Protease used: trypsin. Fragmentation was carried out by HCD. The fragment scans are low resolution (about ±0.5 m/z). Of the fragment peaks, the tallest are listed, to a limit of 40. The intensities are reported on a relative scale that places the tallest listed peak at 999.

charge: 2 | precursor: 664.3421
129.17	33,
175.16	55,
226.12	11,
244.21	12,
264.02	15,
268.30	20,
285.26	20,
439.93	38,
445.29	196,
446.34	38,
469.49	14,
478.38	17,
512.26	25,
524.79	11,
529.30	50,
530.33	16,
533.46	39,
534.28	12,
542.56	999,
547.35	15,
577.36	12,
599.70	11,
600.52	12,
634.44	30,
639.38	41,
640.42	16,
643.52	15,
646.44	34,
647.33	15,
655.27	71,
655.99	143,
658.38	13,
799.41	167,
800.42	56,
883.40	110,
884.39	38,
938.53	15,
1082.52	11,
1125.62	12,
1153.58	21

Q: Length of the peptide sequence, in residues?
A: It has 12 residues.

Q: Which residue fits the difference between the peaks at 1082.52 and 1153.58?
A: The peaks are 71.06 apart, matching alanine (A) with residue mass 71.04.

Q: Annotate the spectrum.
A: y1 +R 175.16 | y4 +AQA 445.29 | y8 799.41 | y10++ +KR 542.56 | b4 529.30 | b8 883.40 | b10 +AQ 1082.52 | b11 +A 1153.58 | b4-NH3 512.26 | precursor-H2O++ 655.27 | y4 iso1 446.34 | b4 iso1 530.33 | y8 iso1 800.42 | b8 iso1 884.39

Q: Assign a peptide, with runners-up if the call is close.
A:
#1 [Acetyl]-SDKRPAADAQAR (99%)

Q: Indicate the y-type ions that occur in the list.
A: y1, y4, y8 and y10.